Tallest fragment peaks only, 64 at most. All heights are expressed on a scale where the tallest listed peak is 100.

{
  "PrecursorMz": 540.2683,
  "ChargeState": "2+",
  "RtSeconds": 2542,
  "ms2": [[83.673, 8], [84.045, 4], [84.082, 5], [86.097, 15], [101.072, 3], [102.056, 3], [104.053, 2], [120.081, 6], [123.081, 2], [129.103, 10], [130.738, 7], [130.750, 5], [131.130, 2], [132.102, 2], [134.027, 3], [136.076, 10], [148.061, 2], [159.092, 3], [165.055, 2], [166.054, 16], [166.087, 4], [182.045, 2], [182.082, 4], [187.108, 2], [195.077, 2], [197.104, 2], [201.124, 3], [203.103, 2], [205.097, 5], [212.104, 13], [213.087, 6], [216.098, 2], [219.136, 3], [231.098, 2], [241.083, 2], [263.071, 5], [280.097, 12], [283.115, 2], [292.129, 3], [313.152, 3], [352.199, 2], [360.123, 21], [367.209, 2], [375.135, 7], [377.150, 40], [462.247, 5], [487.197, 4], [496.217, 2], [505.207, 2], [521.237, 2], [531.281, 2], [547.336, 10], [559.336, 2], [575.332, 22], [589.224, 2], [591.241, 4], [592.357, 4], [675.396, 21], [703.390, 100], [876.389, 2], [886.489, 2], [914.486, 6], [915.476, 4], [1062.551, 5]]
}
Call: GRTFIQPNM[+15.9949]
Reliability: 99%
Modifications: oxidation on M9
Explained intensity: 69%
Bonds covered: 5 of 8
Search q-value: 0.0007
Protein match: Amidophosphoribosyltransferase (PPAT, Q06203)
Organism: Homo sapiens
Labelled peaks:
Imm-Q-NH3	84.045
Imm-L/I	86.097
Imm-Q	101.072
y1-CH4SO	102.056
Imm-M	104.053
Imm-F	120.081
y1	166.054
b2-NH3	197.104
internal-PN	212.104
y2-CH4SO	216.098
y2-NH3	263.071
y2	280.097
y3-CH4SO	313.152
b6 2+	352.199
y3-NH3	360.123
y3	377.150
b4	462.247
y4-H2O	487.197
y4	505.207
a5	547.336
b5	575.332
a6	675.396
b6	703.390
a8	886.489
b8	914.486

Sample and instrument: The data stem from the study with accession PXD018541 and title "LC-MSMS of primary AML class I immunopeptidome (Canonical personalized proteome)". Organism(s): Homo sapiens. About 98 million thawed leukemic blasts were snap-frozen. MHC class I peptides were immunopurified and analysed by label-free LC-MS/MS on a Q Exactive HF, mostly in two technical replicates per sample. There was no protease digestion in this experiment. Acquisition was done on Q Exactive HF.